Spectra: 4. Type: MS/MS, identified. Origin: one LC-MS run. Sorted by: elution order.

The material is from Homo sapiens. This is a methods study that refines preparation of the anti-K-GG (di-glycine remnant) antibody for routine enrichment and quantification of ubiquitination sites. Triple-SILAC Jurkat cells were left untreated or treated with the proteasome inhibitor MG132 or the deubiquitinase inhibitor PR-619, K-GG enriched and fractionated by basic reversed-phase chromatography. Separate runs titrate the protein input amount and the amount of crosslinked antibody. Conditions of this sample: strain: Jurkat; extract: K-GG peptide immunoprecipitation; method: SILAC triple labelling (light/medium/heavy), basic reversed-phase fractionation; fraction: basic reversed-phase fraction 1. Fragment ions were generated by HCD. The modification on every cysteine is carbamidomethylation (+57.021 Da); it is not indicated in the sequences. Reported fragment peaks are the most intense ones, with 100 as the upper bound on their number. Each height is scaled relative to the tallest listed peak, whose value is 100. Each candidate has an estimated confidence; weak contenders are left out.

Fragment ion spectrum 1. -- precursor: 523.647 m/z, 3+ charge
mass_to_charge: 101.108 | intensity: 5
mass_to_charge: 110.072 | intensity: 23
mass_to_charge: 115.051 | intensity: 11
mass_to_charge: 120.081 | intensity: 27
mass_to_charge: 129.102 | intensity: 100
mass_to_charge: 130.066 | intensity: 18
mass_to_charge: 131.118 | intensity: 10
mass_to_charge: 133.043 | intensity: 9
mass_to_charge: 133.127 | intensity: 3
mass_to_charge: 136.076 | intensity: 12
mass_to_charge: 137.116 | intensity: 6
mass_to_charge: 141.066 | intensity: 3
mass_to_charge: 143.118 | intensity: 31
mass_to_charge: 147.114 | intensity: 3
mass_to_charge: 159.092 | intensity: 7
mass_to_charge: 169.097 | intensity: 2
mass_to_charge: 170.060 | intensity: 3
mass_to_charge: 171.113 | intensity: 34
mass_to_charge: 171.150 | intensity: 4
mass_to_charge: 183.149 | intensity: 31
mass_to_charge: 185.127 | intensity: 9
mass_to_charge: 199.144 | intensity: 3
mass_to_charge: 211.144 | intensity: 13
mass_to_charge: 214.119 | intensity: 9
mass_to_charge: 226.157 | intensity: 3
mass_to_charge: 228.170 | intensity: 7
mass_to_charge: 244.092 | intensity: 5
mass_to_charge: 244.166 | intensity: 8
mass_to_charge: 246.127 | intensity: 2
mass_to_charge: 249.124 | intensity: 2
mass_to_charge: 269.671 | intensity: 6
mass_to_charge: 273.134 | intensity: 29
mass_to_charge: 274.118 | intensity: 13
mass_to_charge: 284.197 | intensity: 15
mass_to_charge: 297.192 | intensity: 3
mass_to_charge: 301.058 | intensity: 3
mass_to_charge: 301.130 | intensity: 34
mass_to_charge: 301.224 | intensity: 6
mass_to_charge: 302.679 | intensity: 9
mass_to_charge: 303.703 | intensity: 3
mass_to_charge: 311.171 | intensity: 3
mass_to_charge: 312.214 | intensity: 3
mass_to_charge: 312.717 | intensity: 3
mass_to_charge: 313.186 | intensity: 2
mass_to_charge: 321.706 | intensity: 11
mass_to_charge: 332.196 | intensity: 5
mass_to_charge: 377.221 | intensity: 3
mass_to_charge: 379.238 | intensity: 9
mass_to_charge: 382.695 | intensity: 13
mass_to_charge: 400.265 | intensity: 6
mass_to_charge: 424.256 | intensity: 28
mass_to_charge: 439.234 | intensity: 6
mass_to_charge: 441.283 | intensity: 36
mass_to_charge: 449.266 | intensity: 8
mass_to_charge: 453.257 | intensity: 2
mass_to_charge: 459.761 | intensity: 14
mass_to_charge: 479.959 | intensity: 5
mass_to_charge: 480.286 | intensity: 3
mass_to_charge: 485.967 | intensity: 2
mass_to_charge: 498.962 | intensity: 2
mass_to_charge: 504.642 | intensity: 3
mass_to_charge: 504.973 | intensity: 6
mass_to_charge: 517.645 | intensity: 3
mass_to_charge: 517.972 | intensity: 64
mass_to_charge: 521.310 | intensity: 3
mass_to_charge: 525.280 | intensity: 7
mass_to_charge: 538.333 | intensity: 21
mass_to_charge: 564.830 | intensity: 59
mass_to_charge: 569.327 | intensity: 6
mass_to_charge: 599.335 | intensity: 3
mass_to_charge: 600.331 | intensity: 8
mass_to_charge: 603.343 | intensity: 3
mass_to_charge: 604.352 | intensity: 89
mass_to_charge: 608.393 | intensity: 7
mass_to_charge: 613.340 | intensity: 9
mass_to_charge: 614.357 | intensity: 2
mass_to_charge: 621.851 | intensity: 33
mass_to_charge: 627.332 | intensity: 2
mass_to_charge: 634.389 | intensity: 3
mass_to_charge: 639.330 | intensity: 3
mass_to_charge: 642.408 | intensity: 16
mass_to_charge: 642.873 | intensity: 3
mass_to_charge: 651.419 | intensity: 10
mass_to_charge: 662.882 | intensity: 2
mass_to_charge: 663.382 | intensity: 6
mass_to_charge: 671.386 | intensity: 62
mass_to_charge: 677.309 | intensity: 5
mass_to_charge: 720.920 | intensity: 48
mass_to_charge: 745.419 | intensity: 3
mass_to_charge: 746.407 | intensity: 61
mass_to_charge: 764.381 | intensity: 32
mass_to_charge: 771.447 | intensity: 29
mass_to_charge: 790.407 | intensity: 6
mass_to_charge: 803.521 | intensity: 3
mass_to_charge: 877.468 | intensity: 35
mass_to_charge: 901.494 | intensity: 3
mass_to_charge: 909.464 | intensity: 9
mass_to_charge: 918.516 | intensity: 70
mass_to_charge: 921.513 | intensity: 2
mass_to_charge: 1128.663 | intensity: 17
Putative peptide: KVVNPLFEKRPKN
Reliability: firm
Fragment ions: {"a(1)": 101.108, "y(1)-H2O": 115.051, "immonium F": 120.081, "int(VV-CO)": 171.150, "int(VV)": 199.144, "b(2)-NH3": 211.144, "int(VN)": 214.119, "int(PK)": 226.157, "b(2)": 228.170, "b(5)²⁺": 269.671, "int(VNP)": 311.171, "int(VVN)": 313.186, "y(5)²⁺": 321.706, "y(6)-H2O²⁺": 377.221, "b(4)-NH3": 424.256, "b(4)": 441.283, "y(7)²⁺": 459.761, "precursor-H2O³⁺": 517.645, "precursor-NH3³⁺": 517.972, "b(5)-NH3": 521.310, "b(5)": 538.333, "y(9)²⁺": 564.830, "y(10)-NH3²⁺": 613.340, "y(10)²⁺": 621.851, "b(6)-NH3": 634.389, "y(5)": 642.408, "b(6)": 651.419, "y(11)²⁺": 671.386, "y(12)²⁺": 720.920, "y(6)": 771.447, "y(7)-NH3": 901.494, "y(7)": 918.516, "y(9)": 1128.663}

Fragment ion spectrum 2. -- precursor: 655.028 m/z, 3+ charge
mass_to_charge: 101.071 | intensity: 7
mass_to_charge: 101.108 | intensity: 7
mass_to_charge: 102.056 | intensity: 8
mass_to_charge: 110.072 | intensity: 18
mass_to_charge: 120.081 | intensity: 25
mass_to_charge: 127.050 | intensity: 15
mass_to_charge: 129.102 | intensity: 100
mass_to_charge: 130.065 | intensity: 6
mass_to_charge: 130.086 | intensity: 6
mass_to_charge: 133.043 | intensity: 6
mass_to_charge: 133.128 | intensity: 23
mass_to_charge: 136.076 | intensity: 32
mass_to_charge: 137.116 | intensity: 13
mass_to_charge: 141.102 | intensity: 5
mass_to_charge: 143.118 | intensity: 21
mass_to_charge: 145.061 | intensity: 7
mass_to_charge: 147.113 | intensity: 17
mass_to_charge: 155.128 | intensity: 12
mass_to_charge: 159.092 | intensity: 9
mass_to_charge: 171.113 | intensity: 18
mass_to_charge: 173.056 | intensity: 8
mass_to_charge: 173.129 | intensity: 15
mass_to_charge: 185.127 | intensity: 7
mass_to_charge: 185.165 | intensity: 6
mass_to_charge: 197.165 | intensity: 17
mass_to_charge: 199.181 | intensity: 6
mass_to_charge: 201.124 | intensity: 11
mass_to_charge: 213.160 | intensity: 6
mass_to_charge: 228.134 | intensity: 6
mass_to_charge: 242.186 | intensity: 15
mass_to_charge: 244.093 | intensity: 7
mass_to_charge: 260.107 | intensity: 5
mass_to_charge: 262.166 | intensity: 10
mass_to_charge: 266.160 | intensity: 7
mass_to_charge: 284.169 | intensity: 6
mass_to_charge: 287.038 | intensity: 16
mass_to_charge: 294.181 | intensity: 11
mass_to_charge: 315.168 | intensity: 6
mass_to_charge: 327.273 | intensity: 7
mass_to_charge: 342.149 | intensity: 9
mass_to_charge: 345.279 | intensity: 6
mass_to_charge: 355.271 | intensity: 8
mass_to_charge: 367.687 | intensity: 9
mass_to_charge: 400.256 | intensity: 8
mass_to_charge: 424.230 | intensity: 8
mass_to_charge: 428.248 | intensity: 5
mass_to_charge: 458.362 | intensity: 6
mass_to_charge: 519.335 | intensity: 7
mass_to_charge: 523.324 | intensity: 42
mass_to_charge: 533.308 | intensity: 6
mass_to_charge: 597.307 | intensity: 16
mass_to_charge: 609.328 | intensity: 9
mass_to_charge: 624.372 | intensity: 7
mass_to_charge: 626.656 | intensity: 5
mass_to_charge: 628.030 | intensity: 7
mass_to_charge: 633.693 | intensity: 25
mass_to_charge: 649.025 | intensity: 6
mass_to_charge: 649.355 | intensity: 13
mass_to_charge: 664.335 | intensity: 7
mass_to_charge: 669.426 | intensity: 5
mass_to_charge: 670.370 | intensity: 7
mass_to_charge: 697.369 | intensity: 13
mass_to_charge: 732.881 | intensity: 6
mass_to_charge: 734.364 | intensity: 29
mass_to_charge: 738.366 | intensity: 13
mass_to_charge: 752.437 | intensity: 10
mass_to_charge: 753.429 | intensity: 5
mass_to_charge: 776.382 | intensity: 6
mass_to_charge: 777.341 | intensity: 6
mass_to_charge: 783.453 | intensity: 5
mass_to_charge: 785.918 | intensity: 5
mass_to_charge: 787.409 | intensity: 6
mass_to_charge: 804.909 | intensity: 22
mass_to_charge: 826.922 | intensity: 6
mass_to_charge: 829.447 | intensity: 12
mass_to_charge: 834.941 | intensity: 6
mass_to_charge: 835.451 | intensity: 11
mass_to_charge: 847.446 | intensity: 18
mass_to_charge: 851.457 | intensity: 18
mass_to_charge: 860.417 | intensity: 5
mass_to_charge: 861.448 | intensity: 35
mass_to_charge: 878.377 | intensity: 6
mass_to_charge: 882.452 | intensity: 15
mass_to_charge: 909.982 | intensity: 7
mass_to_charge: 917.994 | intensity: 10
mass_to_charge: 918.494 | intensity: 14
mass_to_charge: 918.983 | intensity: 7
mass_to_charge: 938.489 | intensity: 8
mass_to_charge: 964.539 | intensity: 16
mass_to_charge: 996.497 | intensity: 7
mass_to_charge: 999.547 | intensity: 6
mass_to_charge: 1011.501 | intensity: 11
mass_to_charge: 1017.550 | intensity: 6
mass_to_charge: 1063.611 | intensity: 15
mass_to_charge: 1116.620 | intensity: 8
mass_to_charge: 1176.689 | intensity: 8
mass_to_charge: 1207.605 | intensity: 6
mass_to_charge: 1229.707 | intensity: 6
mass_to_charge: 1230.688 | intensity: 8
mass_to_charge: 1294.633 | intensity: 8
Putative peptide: KILGSGISSSSVLHGM(ox)VFK
Reliability: firm
Fragment ions: {"a(1)": 101.108, "immonium H": 110.072, "immonium F": 120.081, "y(1)-H2O": 129.102, "y(1)-NH3": 130.086, "y(1)": 147.113, "b(2)": 242.186, "y(2)": 294.181, "int(LGSG)": 315.168, "a(3)": 327.273, "b(3)": 355.271, "y(6)²⁺": 367.687, "y(7)²⁺": 424.230, "y(5)-CH4SO": 533.308, "y(5)": 597.307, "precursor-CH4SO³⁺": 633.693, "precursor-H2O³⁺": 649.025, "precursor-NH3³⁺": 649.355, "b(7)": 669.426, "y(6)-CH4SO": 670.370, "y(14)²⁺": 732.881, "y(6)": 734.364, "y(7)-CH4SO": 783.453, "b(16)²⁺": 785.918, "y(16)²⁺": 804.909, "y(17)-CH4SO²⁺": 829.447, "b(17)²⁺": 835.451, "y(7)": 847.446, "y(17)²⁺": 861.448, "y(18)²⁺": 917.994, "y(18)²⁺+i": 918.494, "b(11)-H2O": 999.547, "b(11)": 1017.550, "b(12)": 1116.620, "y(11)": 1207.605, "b(13)": 1229.707, "y(12)": 1294.633}

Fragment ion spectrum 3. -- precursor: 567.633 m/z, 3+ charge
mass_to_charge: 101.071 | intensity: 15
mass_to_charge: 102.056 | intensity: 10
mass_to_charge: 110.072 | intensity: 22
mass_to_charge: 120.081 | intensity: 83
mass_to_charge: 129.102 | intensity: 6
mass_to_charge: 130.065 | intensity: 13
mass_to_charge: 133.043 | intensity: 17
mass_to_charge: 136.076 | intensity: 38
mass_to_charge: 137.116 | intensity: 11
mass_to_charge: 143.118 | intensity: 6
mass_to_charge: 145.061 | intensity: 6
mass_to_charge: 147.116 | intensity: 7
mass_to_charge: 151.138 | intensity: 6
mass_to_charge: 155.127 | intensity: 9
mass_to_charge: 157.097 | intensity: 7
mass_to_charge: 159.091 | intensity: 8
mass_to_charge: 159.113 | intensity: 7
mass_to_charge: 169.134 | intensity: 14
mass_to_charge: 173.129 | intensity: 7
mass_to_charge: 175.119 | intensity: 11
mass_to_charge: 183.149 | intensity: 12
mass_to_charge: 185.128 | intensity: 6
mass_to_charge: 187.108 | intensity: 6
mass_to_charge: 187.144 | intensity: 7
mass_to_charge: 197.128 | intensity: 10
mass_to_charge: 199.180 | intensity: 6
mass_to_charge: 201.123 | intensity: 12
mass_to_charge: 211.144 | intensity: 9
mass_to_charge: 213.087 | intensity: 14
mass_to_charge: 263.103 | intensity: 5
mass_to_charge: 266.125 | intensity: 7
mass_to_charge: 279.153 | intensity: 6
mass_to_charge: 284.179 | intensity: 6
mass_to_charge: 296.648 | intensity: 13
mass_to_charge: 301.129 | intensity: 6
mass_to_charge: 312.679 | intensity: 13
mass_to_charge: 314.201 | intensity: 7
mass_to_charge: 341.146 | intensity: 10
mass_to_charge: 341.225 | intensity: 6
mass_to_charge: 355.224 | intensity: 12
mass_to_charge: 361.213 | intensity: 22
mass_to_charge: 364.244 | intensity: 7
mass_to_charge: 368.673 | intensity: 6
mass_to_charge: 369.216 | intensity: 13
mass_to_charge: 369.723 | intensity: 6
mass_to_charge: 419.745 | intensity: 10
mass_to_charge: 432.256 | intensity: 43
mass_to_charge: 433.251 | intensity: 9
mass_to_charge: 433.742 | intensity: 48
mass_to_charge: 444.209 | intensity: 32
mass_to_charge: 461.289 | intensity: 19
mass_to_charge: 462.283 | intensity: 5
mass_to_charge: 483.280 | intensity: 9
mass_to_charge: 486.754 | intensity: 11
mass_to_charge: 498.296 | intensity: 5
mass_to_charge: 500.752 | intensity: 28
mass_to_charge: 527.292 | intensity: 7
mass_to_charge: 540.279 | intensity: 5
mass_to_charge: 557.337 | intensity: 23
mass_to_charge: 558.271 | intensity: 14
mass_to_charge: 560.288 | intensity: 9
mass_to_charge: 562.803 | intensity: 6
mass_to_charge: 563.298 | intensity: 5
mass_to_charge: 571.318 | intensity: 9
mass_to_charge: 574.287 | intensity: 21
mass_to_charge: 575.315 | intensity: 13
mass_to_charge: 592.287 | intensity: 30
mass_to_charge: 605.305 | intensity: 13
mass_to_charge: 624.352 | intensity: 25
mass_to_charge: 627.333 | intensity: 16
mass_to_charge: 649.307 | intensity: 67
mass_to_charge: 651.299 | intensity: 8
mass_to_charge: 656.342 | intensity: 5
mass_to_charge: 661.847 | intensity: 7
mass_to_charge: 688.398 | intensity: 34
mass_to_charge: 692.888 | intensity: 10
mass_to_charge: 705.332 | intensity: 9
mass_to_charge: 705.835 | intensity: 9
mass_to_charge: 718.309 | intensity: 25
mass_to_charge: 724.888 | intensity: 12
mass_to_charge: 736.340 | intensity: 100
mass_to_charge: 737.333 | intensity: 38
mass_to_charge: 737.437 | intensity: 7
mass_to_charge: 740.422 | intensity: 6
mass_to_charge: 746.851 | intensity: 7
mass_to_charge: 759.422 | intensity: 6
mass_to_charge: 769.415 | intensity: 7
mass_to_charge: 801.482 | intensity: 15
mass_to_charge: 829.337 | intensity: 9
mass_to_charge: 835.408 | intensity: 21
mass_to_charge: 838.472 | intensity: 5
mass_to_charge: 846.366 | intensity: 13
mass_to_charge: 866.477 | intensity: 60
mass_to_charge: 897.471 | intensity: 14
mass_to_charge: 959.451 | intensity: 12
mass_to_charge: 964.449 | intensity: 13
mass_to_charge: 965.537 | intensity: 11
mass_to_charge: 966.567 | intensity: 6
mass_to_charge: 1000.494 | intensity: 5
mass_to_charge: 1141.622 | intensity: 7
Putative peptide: PLLHYLEVSGCGSLR
Reliability: firm
Fragment ions: {"immonium E": 102.056, "immonium H": 110.072, "immonium C(cam)": 133.043, "immonium Y": 136.076, "int(SG)": 145.061, "int(VS-CO)": 159.113, "int(SL-CO)": 173.129, "y(1)": 175.119, "a(2)": 183.149, "int(VS)": 187.108, "int(SL)": 201.123, "b(2)": 211.144, "y(5)²⁺": 296.648, "int(HY)": 301.129, "b(5)²⁺": 312.679, "y(7)²⁺": 368.673, "b(6)²⁺": 369.216, "y(4)": 432.256, "b(7)²⁺": 433.742, "b(4)": 461.289, "b(8)²⁺": 483.280, "y(5)": 592.287, "b(5)": 624.352, "y(6)": 649.307, "y(7)": 736.340, "b(6)": 737.437, "y(8)": 835.408, "b(7)": 866.477, "y(9)": 964.449, "b(8)": 965.537}

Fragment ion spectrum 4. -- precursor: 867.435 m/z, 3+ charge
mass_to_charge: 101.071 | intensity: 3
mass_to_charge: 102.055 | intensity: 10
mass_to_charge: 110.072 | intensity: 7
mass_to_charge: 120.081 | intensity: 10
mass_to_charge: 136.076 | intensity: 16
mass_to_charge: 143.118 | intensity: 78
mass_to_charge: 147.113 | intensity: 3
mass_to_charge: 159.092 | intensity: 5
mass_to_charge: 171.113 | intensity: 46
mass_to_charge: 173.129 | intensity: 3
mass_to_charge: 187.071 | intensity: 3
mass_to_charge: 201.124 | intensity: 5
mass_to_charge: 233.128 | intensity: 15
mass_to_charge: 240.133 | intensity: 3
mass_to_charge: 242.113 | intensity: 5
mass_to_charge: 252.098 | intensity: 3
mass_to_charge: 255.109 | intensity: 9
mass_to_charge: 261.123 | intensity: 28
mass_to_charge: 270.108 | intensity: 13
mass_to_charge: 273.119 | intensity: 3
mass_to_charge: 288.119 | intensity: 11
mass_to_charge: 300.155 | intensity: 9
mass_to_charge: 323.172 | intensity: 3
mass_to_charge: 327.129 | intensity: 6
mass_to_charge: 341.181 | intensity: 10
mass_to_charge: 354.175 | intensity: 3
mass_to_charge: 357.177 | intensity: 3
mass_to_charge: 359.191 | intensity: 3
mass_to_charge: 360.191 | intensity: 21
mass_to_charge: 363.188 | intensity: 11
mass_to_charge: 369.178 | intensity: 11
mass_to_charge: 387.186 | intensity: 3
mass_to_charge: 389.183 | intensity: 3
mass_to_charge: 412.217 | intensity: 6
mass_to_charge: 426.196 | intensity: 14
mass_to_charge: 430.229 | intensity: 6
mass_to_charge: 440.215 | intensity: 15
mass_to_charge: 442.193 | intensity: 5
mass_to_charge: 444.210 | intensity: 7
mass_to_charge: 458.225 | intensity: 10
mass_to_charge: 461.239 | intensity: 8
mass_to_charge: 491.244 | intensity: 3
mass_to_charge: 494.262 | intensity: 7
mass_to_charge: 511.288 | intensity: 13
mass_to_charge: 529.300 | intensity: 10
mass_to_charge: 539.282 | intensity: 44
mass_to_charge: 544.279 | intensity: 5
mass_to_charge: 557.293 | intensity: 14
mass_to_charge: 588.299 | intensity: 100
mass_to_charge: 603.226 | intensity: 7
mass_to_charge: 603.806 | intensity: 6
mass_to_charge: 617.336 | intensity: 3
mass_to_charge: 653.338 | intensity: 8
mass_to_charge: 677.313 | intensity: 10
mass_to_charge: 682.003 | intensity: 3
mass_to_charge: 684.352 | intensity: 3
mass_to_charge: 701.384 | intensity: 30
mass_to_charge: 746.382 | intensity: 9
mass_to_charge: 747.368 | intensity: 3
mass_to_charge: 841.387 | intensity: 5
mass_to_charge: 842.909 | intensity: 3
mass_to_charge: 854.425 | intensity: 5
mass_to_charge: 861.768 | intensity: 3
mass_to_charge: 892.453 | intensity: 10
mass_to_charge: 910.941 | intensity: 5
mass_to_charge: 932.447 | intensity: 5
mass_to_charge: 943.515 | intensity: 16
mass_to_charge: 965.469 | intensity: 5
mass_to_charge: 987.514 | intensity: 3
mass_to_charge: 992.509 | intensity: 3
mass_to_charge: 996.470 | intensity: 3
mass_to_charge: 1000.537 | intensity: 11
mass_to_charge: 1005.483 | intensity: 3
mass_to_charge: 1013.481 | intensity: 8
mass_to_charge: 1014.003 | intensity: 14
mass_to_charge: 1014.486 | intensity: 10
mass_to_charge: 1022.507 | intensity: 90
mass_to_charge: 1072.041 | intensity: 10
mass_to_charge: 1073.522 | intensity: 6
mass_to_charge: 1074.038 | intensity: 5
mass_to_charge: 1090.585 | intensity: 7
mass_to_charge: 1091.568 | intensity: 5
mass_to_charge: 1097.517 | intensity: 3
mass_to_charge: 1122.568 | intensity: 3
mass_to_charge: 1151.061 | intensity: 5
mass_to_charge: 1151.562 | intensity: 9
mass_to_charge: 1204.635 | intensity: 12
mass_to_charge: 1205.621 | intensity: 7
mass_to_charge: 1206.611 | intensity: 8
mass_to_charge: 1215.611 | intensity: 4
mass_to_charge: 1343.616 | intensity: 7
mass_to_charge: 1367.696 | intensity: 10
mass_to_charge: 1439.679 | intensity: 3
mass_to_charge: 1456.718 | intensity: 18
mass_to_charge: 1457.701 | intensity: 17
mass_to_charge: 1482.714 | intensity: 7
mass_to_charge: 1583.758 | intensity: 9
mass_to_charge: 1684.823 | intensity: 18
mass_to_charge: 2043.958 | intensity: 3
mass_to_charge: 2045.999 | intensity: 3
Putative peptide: GIEGTVPYVTTDYN(deam)FKLPGASEKI
Reliability: good
Fragment ions: {"immonium E": 102.055, "immonium F": 120.081, "immonium Y": 136.076, "a(2)": 143.118, "b(2)": 171.113, "int(TV-CO)": 173.129, "int(EG)": 187.071, "int(TV)": 201.124, "int(PY-CO)": 233.128, "int(PY)": 261.123, "int(EGT-H2O)": 270.108, "int(EGT)": 288.119, "b(3)": 300.155, "b(4)": 357.177, "int(VPY)": 360.191, "int(EGTV)": 387.186, "a(5)": 430.229, "b(5)-H2O": 440.215, "int(PGASE)": 442.193, "b(5)": 458.225, "int(TVPY)": 461.239, "y(5)-H2O": 529.300, "b(6)-H2O": 539.282, "b(6)": 557.293, "int(PYVTTD)": 677.313, "y(12)²⁺": 684.352, "y(7)": 701.384, "y(15)²⁺": 842.909, "precursor-NH3³⁺": 861.768, "y(16)²⁺": 892.453, "y(17)-NH3²⁺": 965.469, "y(18)-NH3²⁺": 1014.003, "y(18)²⁺": 1022.507, "y(19)²⁺": 1072.041, "b(21)-H2O²⁺": 1097.517, "y(20)²⁺": 1122.568, "y(21)²⁺": 1151.061, "y(21)²⁺+i": 1151.562, "y(11)": 1204.635, "y(22)-H2O²⁺": 1206.611, "y(22)²⁺": 1215.611, "y(12)": 1367.696, "y(13)": 1482.714, "y(14)": 1583.758, "y(15)": 1684.823}